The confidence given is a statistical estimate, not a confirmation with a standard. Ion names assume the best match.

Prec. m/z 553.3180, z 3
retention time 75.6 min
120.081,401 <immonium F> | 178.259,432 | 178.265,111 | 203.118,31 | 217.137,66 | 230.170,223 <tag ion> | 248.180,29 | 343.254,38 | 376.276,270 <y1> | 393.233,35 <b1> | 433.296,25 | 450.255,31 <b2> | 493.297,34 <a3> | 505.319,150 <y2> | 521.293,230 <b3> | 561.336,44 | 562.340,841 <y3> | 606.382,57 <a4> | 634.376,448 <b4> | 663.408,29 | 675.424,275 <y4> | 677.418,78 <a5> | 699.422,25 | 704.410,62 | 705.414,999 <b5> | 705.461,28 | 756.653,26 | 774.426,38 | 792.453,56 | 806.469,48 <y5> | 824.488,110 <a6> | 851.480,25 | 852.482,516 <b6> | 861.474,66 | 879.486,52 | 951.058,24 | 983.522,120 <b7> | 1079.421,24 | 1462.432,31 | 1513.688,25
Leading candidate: [TMT6plex]-YGALAFMLGEK[TMT6plex] (99%)
Formula: C72[13C]8H126N14[15N]2O19S
Mass error: +0.4 ppm
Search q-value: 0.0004
Precursor neutral mass: 1656.932 Da

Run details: The sample under study is from Cricetulus griseus. Conditions of this sample: tmt channels: CHO-K1-IgG cells, CHL-YN-IgG cells, lung tissue (triplicates); fraction: 23. Digestion: trypsin. Data were collected with HCD fragmentation on Orbitrap Fusion Lumos.